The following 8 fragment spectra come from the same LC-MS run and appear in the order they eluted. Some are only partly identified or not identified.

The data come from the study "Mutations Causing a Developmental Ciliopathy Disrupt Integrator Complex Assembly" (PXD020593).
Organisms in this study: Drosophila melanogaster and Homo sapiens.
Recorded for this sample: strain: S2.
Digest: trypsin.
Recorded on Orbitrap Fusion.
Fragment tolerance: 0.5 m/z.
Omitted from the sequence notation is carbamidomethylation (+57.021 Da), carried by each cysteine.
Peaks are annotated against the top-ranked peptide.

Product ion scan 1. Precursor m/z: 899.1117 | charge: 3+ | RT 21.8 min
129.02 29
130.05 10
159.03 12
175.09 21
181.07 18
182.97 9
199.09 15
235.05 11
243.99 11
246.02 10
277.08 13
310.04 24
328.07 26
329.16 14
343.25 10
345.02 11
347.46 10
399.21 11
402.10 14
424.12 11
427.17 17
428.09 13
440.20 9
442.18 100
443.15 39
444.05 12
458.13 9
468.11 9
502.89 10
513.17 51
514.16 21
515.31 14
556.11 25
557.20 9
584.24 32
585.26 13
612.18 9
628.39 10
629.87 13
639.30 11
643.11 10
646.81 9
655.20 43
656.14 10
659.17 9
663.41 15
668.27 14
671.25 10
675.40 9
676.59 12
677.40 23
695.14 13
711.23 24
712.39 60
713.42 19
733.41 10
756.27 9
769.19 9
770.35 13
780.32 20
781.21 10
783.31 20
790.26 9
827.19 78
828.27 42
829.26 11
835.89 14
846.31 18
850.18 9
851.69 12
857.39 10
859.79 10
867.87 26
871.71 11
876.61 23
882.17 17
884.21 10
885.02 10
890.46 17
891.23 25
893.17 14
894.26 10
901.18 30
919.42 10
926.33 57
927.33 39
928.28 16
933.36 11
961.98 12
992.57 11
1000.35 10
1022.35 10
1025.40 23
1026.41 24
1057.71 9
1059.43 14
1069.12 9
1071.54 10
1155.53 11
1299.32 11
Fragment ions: 175.09 = y1 +R, 246.02 = y2 +A, 345.02 = y3 +V, 442.18 = y4 +P, 513.17 = y5 +A, 584.24 = y6 +A, 926.33 = y9 +VDQ, 1025.40 = y10 +V, 756.27 = y15++, 243.99 = b2 +KD, 556.11 = b5 +VNV, 655.20 = b6 +V, 770.35 = b7 +N[+0.9840], 884.21 = b9 +GG, 835.89 = b17++, 992.57 = b20++ +VVD, 424.12 = y4-H2O, 328.07 = y3-NH3 or b6++, 712.39 = y14++ or y7, 827.19 = y8 or b8, 893.17 = precursor-H2O+++, 443.15 = y4 M+1, 514.16 = y5 M+1, 557.20 = b5 M+1, 585.26 = y6 M+1, 656.14 = b6 M+1, 927.33 = y9 M+1
Matches:
  KDVNVVN[+0.9840]GGDADSAPTEVVDQAAPVAR	uncertain
  KDVN[+0.9840]VVNGGDADSAPTEVVDQAAPVAR	outside chance
Same sequence; the site is what is uncertain.
From protein: Eukaryotic translation initiation factor 2A (eIF2A, Q9VNX8)
Observed mass: 2694.313 Da

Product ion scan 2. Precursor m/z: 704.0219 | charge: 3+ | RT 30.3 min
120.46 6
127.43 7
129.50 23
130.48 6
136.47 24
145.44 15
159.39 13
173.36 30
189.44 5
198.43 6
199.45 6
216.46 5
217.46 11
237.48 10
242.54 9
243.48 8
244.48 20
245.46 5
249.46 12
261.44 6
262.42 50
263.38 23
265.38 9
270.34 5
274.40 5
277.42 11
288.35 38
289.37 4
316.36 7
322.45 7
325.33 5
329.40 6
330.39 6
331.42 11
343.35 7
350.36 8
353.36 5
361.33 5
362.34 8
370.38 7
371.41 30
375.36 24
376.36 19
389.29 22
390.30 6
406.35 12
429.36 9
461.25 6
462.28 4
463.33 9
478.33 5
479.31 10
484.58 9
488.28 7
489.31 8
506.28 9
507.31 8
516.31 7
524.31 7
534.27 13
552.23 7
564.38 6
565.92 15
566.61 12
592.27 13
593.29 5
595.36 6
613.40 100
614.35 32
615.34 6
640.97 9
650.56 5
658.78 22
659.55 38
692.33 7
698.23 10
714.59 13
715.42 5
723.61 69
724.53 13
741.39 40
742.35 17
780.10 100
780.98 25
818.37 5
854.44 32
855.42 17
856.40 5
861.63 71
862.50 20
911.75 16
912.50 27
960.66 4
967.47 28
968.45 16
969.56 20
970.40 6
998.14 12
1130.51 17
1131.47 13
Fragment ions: nothing assigned
Matches: no confident match
Observed mass: 2109.044 Da

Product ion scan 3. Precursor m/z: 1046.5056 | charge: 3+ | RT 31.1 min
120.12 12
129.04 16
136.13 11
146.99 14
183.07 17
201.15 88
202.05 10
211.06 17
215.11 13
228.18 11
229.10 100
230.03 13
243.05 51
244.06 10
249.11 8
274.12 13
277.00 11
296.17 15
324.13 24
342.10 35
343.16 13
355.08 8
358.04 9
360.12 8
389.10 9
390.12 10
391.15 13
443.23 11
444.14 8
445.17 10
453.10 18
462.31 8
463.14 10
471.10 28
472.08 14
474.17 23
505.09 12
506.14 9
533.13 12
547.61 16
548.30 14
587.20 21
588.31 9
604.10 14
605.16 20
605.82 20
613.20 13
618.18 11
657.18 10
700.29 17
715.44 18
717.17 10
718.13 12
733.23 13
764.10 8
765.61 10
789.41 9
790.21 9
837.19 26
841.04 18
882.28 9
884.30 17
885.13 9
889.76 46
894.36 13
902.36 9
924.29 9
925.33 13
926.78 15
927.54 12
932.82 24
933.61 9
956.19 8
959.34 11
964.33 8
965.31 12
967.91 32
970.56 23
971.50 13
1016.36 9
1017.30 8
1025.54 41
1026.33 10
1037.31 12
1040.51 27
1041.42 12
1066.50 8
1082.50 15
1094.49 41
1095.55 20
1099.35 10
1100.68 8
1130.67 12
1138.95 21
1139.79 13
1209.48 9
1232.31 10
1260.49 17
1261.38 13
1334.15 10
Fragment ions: 146.99 = y1 +K, 360.12 = y3 +NV, 474.17 = y4 +N, 587.20 = y5 +I, 700.29 = y6 +L, 924.29 = y8 +SH, 1094.49 = y10 +GL, 1209.48 = y11 +N[+0.9840], 715.44 = y13++ +GY, 894.36 = y16++ +DKD, 967.91 = y17++ +F, 1025.54 = y18++ +D, 1138.95 = y20++ +NI, 1260.49 = y23++ +GGE, 1334.15 = y24++ +F, 889.76 = y24+++, 229.10 = b2 +EV, 342.10 = b3 +I, 471.10 = b4 +E, 618.18 = b5 +F, 453.10 = b4-H2O, 657.18 = b6-H2O, 201.15 = a2, 1040.51 = precursor-H2O+++, 588.31 = y5 M+1, 1095.55 = y10 M+1
Matches:
  EVIEFGGENIDFDKDGYN[+0.9840]GLSHLINNVK	probable
Matched intensity: 42%
Bonds covered: 17 of 27
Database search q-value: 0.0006
From protein: GEO08380p1 (RPA3, Q9VYW3)
Observed mass: 3136.495 Da

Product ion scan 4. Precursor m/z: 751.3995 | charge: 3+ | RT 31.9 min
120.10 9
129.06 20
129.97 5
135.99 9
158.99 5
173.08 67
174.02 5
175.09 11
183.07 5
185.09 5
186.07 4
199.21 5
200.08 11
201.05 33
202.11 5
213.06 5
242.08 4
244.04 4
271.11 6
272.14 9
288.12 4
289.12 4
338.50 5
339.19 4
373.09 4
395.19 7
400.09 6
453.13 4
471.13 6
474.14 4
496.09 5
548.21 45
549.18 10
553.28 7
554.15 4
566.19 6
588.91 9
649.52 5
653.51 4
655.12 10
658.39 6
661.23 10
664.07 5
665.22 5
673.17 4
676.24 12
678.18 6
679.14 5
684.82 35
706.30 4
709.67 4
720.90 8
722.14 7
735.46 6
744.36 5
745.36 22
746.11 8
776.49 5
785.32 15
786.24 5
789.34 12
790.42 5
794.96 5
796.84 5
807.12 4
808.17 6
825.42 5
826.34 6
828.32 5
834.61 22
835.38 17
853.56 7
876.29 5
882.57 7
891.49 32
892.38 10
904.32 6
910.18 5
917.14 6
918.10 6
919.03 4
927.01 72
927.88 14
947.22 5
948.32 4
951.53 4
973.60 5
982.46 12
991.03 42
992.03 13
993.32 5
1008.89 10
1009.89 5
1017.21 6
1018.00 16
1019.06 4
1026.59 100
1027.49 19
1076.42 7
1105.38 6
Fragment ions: 175.09 = y1 +R, 288.12 = y2 +L, 548.21 = y4 +PY, 676.24 = y5 +K, 789.34 = y6 +L, 904.32 = y7 +D, 588.91 = y10++ +ANS, 785.32 = y13++ +E[+21.9819]LE, 891.49 = y15++ +LV, 927.01 = y16++ +A, 991.03 = y17++ +Q, 661.23 = y17+++, 1026.59 = y18++ +A, 684.82 = y18+++, 201.05 = b2 +SI, 272.14 = b3 +A, 400.09 = b4 +Q, 471.13 = b5 +A, 1076.42 = b10, 183.07 = b2-H2O, 173.08 = a2, 834.61 = b8 or y14++, 1018.00 = y18-NH3++ or y18-H2O++, 745.36 = precursor-H2O+++, 135.99 = imm(Y), 549.18 = y4 M+1, 790.42 = y6 M+1
Matches:
  SIAQALVELEANSDLKPYLR with a sodium ion in place of a proton (+21.982 Da); the site is not settled	probable
Observed mass: 2251.177 Da

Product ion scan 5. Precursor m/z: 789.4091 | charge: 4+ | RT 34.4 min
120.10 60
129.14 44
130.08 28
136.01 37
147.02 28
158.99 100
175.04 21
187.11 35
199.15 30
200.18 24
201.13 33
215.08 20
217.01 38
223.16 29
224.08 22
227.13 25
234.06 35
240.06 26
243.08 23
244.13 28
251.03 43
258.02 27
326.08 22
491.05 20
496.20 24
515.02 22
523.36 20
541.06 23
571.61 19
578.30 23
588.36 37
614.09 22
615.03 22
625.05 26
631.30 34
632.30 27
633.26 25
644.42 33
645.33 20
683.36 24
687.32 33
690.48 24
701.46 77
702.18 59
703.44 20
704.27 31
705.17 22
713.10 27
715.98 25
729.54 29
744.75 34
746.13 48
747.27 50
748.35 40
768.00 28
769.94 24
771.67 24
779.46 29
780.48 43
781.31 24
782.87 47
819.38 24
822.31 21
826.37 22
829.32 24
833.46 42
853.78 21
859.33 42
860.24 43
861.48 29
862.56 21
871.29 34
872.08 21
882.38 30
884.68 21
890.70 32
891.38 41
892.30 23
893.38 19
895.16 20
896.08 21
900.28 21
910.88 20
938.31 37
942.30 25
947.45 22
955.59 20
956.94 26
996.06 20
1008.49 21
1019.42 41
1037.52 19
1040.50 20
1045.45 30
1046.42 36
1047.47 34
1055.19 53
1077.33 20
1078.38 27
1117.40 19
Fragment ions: 147.02 = y1 +K, 234.06 = y2 +S, 631.30 = y6, 746.13 = y7 +D, 859.33 = y8 +L, 1045.45 = y9 +W, 744.75 = y13++, 938.31 = y24+++, 240.06 = b4++, 819.38 = b7 +DKP, 947.45 = b8 +Q, 1046.42 = b9 +V, 701.46 = b12++ +LEL, 782.87 = b13++ +Y, 833.46 = b14++ +T, 891.38 = b15++ +D, 955.59 = b16++ +E, 1019.42 = b17++ +Q, 1055.19 = b18++ +A, 201.13 = a2, 136.01 = imm(Y), 158.99 = imm(W)
Matches:
  DLLHDKPQVLELYTDEQAWLDNGLISK isolated at M+1	secure
Matched intensity: 30%
Bonds covered: 17 of 26
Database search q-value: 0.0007
Observed mass: 3153.607 Da (M+1 peak)

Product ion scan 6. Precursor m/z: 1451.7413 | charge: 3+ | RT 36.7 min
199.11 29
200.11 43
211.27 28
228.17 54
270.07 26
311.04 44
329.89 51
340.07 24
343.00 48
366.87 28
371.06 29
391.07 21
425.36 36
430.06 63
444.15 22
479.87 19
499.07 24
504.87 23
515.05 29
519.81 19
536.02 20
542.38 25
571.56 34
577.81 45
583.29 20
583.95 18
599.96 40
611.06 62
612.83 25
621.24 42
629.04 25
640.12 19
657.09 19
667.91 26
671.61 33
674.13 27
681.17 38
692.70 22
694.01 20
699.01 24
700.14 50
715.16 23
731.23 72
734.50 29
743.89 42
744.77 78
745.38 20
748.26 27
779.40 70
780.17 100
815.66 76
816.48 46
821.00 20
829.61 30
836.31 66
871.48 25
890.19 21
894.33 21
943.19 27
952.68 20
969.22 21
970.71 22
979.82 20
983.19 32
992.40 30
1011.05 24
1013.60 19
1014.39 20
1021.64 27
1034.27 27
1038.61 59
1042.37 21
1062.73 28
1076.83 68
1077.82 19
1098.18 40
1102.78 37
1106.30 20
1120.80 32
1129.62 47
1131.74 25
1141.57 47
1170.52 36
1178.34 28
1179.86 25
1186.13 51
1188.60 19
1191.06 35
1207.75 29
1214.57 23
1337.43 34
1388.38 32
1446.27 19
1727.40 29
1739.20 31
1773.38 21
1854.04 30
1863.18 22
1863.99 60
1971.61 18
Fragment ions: 815.66 = y6, 743.89 = y13++, 1120.80 = y21++, 1727.40 = y31++, 1863.18 = y34++ +AAE, 1337.43 = y37+++ +TAL, 228.17 = b2 +NL, 343.00 = b3 +D, 200.11 = a2, 444.15 = b4 or y3, 779.40 = y14++ or y22-H2O+++, 871.48 = y16++ or a9, 816.48 = y6 M+1
Matches:
  NLDTALAAESYLTQELEHLSSQPVAIASGGNVQELEELRR isolated at M+1	probable
Matched intensity: 16%
Bonds covered: 7 of 39
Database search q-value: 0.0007
From protein: IP13307p (CG15415, Q4V527)
Observed mass: 4352.202 Da (M+1 peak)

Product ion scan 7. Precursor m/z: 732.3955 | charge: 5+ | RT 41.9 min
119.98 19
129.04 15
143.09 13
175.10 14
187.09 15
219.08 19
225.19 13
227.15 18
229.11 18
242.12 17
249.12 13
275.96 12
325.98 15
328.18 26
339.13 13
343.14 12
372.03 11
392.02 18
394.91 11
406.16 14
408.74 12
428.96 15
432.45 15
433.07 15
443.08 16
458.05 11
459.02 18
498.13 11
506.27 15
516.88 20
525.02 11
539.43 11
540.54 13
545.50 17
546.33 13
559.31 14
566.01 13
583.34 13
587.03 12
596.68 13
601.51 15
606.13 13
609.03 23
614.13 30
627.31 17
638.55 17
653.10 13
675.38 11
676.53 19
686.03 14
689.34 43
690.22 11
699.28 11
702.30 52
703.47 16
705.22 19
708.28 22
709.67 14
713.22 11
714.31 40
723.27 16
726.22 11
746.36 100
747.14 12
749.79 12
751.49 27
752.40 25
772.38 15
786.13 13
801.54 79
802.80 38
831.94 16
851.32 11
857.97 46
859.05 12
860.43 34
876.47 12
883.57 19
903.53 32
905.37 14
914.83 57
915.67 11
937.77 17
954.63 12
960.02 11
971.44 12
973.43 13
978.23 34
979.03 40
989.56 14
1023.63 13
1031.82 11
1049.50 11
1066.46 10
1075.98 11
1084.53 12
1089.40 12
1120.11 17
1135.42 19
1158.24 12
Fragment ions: 175.10 = y1 +R, 860.43 = y7, 801.54 = y15++, 857.97 = y16++ +L, 914.83 = y17++ +I, 225.19 = b2 +HS, 372.03 = b3 +F, 614.13 = b5 +EI, 689.34 = b12++, 746.36 = b13++ or y6-NH3, 119.98 = imm(F)
Matches:
  HSFEIIHLLTGENPLQILVSAIINSGPREDSTR isolated at M+1	probable
Matched intensity: 24%
Bonds covered: 9 of 32
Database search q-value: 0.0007
From protein: Small ribosomal subunit protein uS7A (RpS5a, Q24186)
Observed mass: 3656.941 Da (M+1 peak)

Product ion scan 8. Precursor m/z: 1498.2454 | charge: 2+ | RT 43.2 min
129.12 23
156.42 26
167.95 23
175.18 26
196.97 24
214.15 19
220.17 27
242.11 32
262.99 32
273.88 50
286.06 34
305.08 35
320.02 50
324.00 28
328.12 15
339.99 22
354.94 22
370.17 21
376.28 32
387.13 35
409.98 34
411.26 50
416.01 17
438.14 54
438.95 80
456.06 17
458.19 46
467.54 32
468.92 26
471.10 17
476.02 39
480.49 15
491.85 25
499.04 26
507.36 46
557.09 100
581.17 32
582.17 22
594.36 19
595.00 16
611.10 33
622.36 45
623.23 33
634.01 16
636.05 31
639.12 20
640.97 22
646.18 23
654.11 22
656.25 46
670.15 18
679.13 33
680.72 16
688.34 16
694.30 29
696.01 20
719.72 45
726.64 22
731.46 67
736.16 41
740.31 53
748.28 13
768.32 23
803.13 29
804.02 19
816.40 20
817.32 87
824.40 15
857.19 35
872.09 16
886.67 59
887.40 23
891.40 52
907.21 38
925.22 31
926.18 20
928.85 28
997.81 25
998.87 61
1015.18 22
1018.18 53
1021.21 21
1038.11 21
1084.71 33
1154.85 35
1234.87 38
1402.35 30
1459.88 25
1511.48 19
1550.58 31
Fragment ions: 273.88 = y2 +VR, 387.13 = y3 +I, 458.19 = y4 +A, 557.09 = y5 +V, 656.25 = y6 +V, 816.40 = y7 +C, 887.40 = y8 +A, 1018.18 = y9 +M, 1511.48 = y13, 1234.87 = y22++, 242.11 = b2 +QI, 456.06 = b4 +VD, 925.22 = b9, 1038.11 = b10 +I, 639.12 = y6-NH3, 324.00 = b3-NH3, 438.95 = b4-NH3, 736.16 = b7-NH3, 907.21 = b9-H2O, 1021.21 = b10-NH3, 499.04 = a5, 926.18 = b9 M+1
Matches:
  QIVDAPEGN[+0.9840]IELFGMQYAMACVVAIVR	favoured
  QIVDAPEGNIELFGMQYAMACVVAIVR isolated at M+1	outside chance
Deamidation and a 13C precursor both add about 1 Da.
Observed mass: 2994.476 Da